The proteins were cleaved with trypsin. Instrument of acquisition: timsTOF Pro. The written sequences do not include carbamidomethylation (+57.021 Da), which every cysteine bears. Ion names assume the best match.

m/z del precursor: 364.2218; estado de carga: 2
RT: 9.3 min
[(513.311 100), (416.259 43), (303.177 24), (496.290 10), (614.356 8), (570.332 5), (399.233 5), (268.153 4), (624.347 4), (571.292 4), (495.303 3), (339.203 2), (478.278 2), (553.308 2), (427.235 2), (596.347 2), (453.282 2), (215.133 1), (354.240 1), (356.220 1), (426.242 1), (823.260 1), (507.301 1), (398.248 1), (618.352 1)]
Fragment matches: 303.177 (y3); 339.203 (internal PIGA); 398.248 (y4-H2O); 399.233 (y4-NH3); 416.259 (y4); 496.290 (y5-NH3); 513.311 (y5); 596.347 (y6-H2O); 614.356 (y6)
Ranking:
#1 LTPIGAR - 90%
Modified residues: none; Elemental formula: C32H58N10O9; Monoisotopic mass: 726.4388 Da; Matched intensity: 84%; Backbone bonds with an ion: 4 of 6; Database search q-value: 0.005; Order not shown by the fragments: G5-R7